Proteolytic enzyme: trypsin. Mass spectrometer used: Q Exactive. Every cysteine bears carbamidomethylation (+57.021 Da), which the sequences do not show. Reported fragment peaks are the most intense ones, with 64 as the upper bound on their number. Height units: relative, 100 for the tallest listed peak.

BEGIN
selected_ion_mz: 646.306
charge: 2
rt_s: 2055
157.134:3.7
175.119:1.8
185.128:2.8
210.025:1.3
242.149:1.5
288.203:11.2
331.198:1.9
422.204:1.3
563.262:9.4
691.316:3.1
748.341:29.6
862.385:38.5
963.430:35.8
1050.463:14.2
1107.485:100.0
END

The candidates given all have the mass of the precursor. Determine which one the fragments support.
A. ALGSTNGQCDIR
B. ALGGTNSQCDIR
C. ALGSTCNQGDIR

Which one? A, ALGSTNGQCDIR. Match counts for b and y ions: 11 for A, 8 for B and 8 for C.

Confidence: 99%
Ion assignments: 157.134 -> a2, 175.119 -> y1, 185.128 -> b2, 242.149 -> b3, 288.203 -> y2, 563.262 -> y4, 691.316 -> y5, 748.341 -> y6, 862.385 -> y7, 963.430 -> y8, 1050.463 -> y9, 1107.485 -> y10